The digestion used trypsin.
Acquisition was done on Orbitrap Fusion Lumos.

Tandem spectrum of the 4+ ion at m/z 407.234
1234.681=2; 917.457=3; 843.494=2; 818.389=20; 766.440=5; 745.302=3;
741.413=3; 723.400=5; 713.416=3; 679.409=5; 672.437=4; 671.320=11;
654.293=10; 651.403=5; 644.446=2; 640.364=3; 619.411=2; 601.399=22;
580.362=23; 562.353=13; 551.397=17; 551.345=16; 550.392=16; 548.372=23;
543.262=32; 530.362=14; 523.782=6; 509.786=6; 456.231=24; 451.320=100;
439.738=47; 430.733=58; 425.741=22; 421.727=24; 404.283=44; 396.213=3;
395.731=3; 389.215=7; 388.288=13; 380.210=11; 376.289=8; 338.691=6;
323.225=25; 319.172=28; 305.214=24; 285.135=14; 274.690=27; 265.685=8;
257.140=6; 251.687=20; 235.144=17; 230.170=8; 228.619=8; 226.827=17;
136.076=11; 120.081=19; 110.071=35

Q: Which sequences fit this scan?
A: (tmtpro)-HFSTTPAEK(tmtpro) [very high]

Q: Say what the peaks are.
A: 110.07 -> imm. H, 120.08 -> imm. F, 305.21 -> whole tag, 338.69 -> b3++, 380.21 -> b4-H2O++, 389.22 -> b4++, 430.73 -> b5-H2O++, 439.74 -> b5++, 451.32 -> y1, 523.78 -> b7++, 562.35 -> y2-H2O, 580.36 -> y2, 651.40 -> y3
Probable second peptide in the scan: (tmtpro)-VFQSHSGR (3+, m/z 407.89): 319.17 -> y3, 456.23 -> y4, 543.26 -> y5, 671.32 -> y6, 679.41 -> b3, 766.44 -> b4, 818.39 -> y7